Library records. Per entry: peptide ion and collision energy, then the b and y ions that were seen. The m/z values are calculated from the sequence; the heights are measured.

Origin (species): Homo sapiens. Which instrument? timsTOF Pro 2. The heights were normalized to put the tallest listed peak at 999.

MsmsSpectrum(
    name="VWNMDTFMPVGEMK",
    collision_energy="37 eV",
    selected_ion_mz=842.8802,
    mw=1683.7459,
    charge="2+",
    productMz=[278.153, 286.155, 400.198, 407.196, 464.217, 531.238, 563.286, 646.265, 660.339, 747.313, 791.379, 894.381, 938.447, 1025.422, 1039.495, 1154.522, 1221.543, 1285.562, 1399.605, 1407.607],
    height=[281, 444, 947, 457, 999, 405, 424, 327, 555, 65, 470, 320, 868, 392, 940, 470, 307, 144, 242, 353],
    annotation=["y(2)", "b(2)", "b(3)", "y(3)", "y(4)", "b(4)", "y(5)", "b(5)", "y(6)", "b(6)", "y(7)", "b(7)", "y(8)", "b(8)", "y(9)", "y(10)", "b(10)", "y(11)", "y(12)", "b(12)"]
)

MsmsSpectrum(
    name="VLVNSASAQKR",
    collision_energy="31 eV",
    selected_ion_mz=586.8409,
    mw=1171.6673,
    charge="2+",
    productMz=[303.214, 312.228, 502.310, 589.342, 660.379, 742.409, 747.411, 861.454, 960.522, 998.563, 1073.606],
    height=[691, 654, 280, 467, 439, 598, 878, 999, 392, 467, 579],
    annotation=["y(2)", "b(3)", "y(4)", "y(5)", "y(6)", "b(8)", "y(7)", "y(8)", "y(9)", "b(10)", "y(10)"]
)

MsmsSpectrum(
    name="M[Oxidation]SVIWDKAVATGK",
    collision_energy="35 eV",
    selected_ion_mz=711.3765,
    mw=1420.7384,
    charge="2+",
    productMz=[235.075, 305.182, 334.143, 447.227, 546.325, 674.420, 748.333, 789.446, 975.526, 1046.534, 1088.610, 1117.571, 1187.678],
    height=[511, 261, 885, 931, 579, 749, 579, 999, 261, 568, 170, 148, 114],
    annotation=["b(2)", "y(3)", "b(3)", "b(4)", "y(6)", "y(7)", "b(6)", "y(8)", "y(9)", "b(9)", "y(10)", "b(10)", "y(11)"]
)

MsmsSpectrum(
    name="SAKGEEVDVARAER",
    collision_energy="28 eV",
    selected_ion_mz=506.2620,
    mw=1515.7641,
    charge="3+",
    productMz=[287.171, 304.162, 344.193, 351.177, 351.206, 375.199, 458.254, 473.235, 522.775, 571.794, 587.297, 602.278, 602.337, 607.312, 615.807, 671.833, 679.855, 701.346, 701.405, 715.373, 816.373, 816.432, 915.442],
    height=[110, 25, 76, 103, 253, 123, 80, 67, 250, 47, 131, 79, 11, 33, 999, 51, 476, 42, 71, 58, 80, 10, 73],
    annotation=["b(3)", "y(2)", "b(4)", "b(7) 2+", "y(6) 2+", "y(3)", "y(8) 2+", "b(5)", "y(9) 2+", "b(11) 2+", "y(10) 2+", "b(6)", "y(5)", "b(12) 2+", "y(11) 2+", "b(13) 2+", "y(12) 2+", "b(7)", "y(6)", "y(13) 2+", "b(8)", "y(7)", "b(9)"]
)

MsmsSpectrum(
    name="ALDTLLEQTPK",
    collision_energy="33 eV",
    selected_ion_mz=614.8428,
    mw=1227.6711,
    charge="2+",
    productMz=[244.166, 300.155, 401.203, 473.272, 514.287, 602.314, 627.371, 715.398, 828.483, 929.530, 1044.557],
    height=[219, 254, 135, 111, 42, 365, 227, 999, 88, 150, 411],
    annotation=["y(2)", "b(3)", "b(4)", "y(4)", "b(5)", "y(5)", "b(6)", "y(6)", "y(7)", "y(8)", "y(9)"]
)

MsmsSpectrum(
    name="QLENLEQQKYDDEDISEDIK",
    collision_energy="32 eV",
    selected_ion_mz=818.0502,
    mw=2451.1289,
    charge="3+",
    productMz=[242.150, 260.197, 371.193, 375.224, 485.235, 504.266, 556.291, 591.298, 598.320, 637.822, 671.288, 695.336, 704.383, 735.336, 799.365, 817.371, 819.409, 855.421, 863.394, 874.884, 927.916, 948.452, 984.458, 1041.479, 1063.479, 1096.977, 1106.000, 1111.574, 1162.542, 1178.506, 1341.569, 1469.664],
    height=[410, 573, 449, 627, 85, 713, 565, 364, 472, 449, 550, 534, 225, 434, 573, 999, 441, 209, 767, 488, 480, 488, 542, 604, 333, 565, 488, 178, 589, 279, 465, 201],
    annotation=["b(2)", "y(2)", "b(3)", "y(3)", "b(4)", "y(4)", "b(9) 2+", "y(5)", "b(5)", "b(10) 2+", "y(11) 2+", "b(11) 2+", "y(6)", "y(12) 2+", "y(13) 2+", "b(13) 2+", "y(7)", "b(7)", "y(14) 2+", "b(14) 2+", "y(15) 2+", "y(8)", "y(16) 2+", "y(17) 2+", "y(9)", "b(18) 2+", "y(18) 2+", "b(9)", "y(19) 2+", "y(10)", "y(11)", "y(12)"]
)

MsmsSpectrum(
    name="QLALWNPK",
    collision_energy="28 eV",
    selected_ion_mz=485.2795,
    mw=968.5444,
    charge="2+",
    productMz=[244.166, 313.187, 358.208, 426.271, 544.288, 657.372, 726.393, 728.409, 823.446, 841.493],
    height=[467, 141, 290, 192, 999, 438, 40, 753, 199, 185],
    annotation=["y(2)", "b(3)", "y(3)", "b(4)", "y(4)", "y(5)", "b(6)", "y(6)", "b(7)", "y(7)"]
)

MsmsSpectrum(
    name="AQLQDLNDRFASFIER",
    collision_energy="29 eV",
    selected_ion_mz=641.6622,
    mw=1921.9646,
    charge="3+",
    productMz=[200.103, 282.661, 313.187, 417.246, 441.246, 513.280, 527.767, 556.273, 564.314, 570.793, 601.302, 627.815, 636.820, 651.346, 669.357, 680.336, 684.357, 722.383, 741.870, 783.400, 805.900, 862.442, 869.452, 874.934, 898.427, 926.471, 1025.553, 1140.580, 1272.633],
    height=[32, 24, 66, 47, 36, 38, 58, 32, 4, 80, 25, 103, 25, 60, 4, 30, 106, 45, 344, 19, 594, 999, 39, 20, 6, 46, 17, 8, 8],
    annotation=["b(2)", "y(4) 2+", "b(3)", "y(3)", "b(4)", "y(8) 2+", "b(9) 2+", "b(5)", "y(4)", "y(9) 2+", "b(10) 2+", "y(10) 2+", "b(11) 2+", "y(5)", "b(6)", "b(12) 2+", "y(11) 2+", "y(6)", "y(12) 2+", "b(7)", "y(13) 2+", "y(14) 2+", "y(7)", "b(15) 2+", "b(8)", "y(15) 2+", "y(8)", "y(9)", "b(11)"]
)

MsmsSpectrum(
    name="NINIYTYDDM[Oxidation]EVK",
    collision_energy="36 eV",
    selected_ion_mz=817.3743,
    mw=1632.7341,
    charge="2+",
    productMz=[228.134, 246.181, 342.177, 455.261, 618.325, 637.286, 719.372, 752.313, 882.436, 915.376, 997.463, 1016.424, 1179.487, 1292.572, 1406.614],
    height=[478, 419, 925, 793, 294, 301, 323, 382, 683, 999, 147, 984, 779, 455, 176],
    annotation=["b(2)", "y(2)", "b(3)", "b(4)", "b(5)", "y(5)", "b(6)", "y(6)", "b(7)", "y(7)", "b(8)", "y(8)", "y(9)", "y(10)", "y(11)"]
)

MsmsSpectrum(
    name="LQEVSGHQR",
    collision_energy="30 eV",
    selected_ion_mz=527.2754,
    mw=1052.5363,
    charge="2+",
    productMz=[242.150, 303.178, 371.193, 440.236, 470.261, 497.258, 557.293, 584.290, 683.358, 751.373, 812.401, 879.432, 940.460],
    height=[41, 144, 380, 201, 92, 150, 82, 814, 758, 25, 999, 51, 208],
    annotation=["b(2)", "y(2)", "b(3)", "y(3)", "b(4)", "y(4)", "b(5)", "y(5)", "y(6)", "b(7)", "y(7)", "b(8)", "y(8)"]
)

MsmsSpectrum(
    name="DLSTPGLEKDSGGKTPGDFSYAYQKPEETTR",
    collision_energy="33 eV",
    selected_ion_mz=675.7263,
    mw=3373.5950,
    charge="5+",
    productMz=[229.118, 316.150, 366.680, 377.214, 430.727, 506.257, 576.288, 611.807, 629.302, 635.299, 693.338, 693.349, 732.352, 736.854, 743.873, 810.389, 860.447, 867.902, 896.413, 944.939, 988.506, 995.463, 995.474, 1112.524, 1116.532, 1151.569, 1160.048, 1222.606, 1257.596, 1281.609, 1385.670],
    height=[230, 417, 251, 174, 647, 279, 210, 829, 101, 311, 320, 324, 999, 372, 206, 299, 291, 400, 222, 922, 417, 481, 85, 81, 109, 166, 214, 150, 85, 295, 162],
    annotation=["b(2)", "b(3)", "y(6) 2+", "y(3)", "y(7) 2+", "y(4)", "y(9) 2+", "y(10) 2+", "b(13) 2+", "y(5)", "y(11) 2+", "b(14) 2+", "y(6)", "y(12) 2+", "b(15) 2+", "y(13) 2+", "y(7)", "y(14) 2+", "y(15) 2+", "y(16) 2+", "y(8)", "y(17) 2+", "b(20) 2+", "b(22) 2+", "y(20) 2+", "y(9)", "y(21) 2+", "y(10)", "b(13)", "y(23) 2+", "y(11)"]
)

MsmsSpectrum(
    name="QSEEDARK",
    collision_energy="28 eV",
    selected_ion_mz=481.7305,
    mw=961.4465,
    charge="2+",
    productMz=[216.098, 345.140, 374.251, 489.278, 618.321, 747.363, 834.395],
    height=[87, 74, 847, 999, 88, 477, 43],
    annotation=["b(2)", "b(3)", "y(3)", "y(4)", "y(5)", "y(6)", "y(7)"]
)

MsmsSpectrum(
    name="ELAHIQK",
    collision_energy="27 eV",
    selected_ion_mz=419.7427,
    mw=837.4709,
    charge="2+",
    productMz=[243.134, 275.171, 388.255, 451.230, 525.314, 564.314, 596.352, 692.373, 709.436],
    height=[162, 166, 213, 83, 242, 170, 999, 90, 245],
    annotation=["b(2)", "y(2)", "y(3)", "b(4)", "y(4)", "b(5)", "y(5)", "b(6)", "y(6)"]
)

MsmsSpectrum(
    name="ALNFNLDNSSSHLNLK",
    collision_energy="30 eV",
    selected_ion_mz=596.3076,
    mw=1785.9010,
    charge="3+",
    productMz=[260.197, 299.171, 356.211, 374.240, 443.243, 446.240, 487.324, 500.265, 557.778, 560.283, 614.320, 624.383, 671.341, 711.415, 744.876, 788.394, 798.447, 801.897, 858.439, 885.479, 999.522, 1114.549, 1227.633, 1341.676],
    height=[259, 482, 294, 276, 185, 126, 76, 220, 179, 303, 376, 150, 173, 173, 505, 82, 182, 999, 200, 147, 159, 170, 35, 44],
    annotation=["y(2)", "b(3)", "y(6) 2+", "y(3)", "y(8) 2+", "b(4)", "y(4)", "y(9) 2+", "y(10) 2+", "b(5)", "y(11) 2+", "y(5)", "y(12) 2+", "y(6)", "y(13) 2+", "b(7)", "y(7)", "y(14) 2+", "y(15) 2+", "y(8)", "y(9)", "y(10)", "y(11)", "y(12)"]
)